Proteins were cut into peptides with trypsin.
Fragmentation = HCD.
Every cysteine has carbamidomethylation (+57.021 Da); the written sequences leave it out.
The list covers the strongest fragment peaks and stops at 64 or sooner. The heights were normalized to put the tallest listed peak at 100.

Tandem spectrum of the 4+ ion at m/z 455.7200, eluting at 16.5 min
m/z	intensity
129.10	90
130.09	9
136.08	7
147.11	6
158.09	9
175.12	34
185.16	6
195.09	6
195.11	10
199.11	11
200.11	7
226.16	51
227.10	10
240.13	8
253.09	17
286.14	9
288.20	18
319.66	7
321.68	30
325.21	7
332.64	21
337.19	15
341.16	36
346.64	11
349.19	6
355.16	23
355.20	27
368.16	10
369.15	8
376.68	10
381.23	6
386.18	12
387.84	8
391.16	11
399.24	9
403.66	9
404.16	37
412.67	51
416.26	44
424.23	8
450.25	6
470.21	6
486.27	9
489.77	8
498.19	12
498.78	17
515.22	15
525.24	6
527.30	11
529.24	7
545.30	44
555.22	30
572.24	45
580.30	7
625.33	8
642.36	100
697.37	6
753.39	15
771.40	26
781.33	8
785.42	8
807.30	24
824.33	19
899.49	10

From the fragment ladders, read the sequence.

The precursor ion at m/z 455.7200 carries charge 4+, so its neutral mass is 1818.851 Da.

y series (read from the C-terminus; start 19.018, water plus a proton):
y1 175.12: +156.10 = R
y2 288.20: +113.08 = L/I
y3 416.26: +128.06 = Q
y4 545.30: +129.04 = E
y5 642.36: +97.06 = P
y6 771.40: +129.04 = E
y7 899.49: +128.09 = K
Gap between the last y ion and the whole peptide (MH+): 920.37 = a gap that this step does not resolve

The b-ion series, read from the N-terminus, with a start of 1.007 (one proton):
b? 200.11: +199.10 = a gap (could be A + Q, in either order)
b? 386.18: +186.07 = a gap (could be W, or A + D, or E + G, in either order)
b? 515.22: +129.04 = E
b? 572.24: +57.02 = G
b? 824.33: +252.09 = a gap (could be D + H, in either order)

Given the precursor mass, the b ion at 824.33 and the y ion at 899.49 break bonds that are 97.05 apart: P

That gives {199.10}{186.07}EG{252.09}PKEPEQLR; these steps do not settle the rest. Leu and Ile weigh the same, so both are written L.

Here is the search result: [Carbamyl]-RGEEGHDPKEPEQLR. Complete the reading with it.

- [Carbamyl]-R: calculated 199.107, observed 199.10
- GE: calculated 186.064, observed 186.07
- HD: calculated 252.086, observed 252.09
The peptide's calculated mass is 1818.861 Da.

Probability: 90%
Peak labels:
* 175.12 = y1
* 288.20 = y2
* 416.26 = y3
* 545.30 = y4
* 642.36 = y5
* 321.68 = y5++
* 771.40 = y6
* 899.49 = y7
* 450.25 = y7++
* 498.78 = y8++
* 200.11 = b1
* 386.18 = b3
* 515.22 = b4
* 572.24 = b5
* 355.16 = b6++
* 824.33 = b7
* 412.67 = b7++
* 525.24 = b9++
* 158.09 = y1-NH3
* 399.24 = y3-NH3
* 527.30 = y4-H2O
* 625.33 = y5-NH3
* 753.39 = y6-H2O
* 489.77 = y8-H2O++
* 369.15 = b3-NH3
* 498.19 = b4-NH3
* 555.22 = b5-NH3
* 346.64 = b6-NH3++
* 807.30 = b7-NH3
* 403.66 = b7-H2O++
* 404.16 = b7-NH3++
* 195.09 = internal GH
* 199.11 = internal EP-CO
* 226.16 = internal PK
* 227.10 = internal EP
* 253.09 = internal HD
* 337.19 = internal PKE-H2O
* 355.20 = internal PKE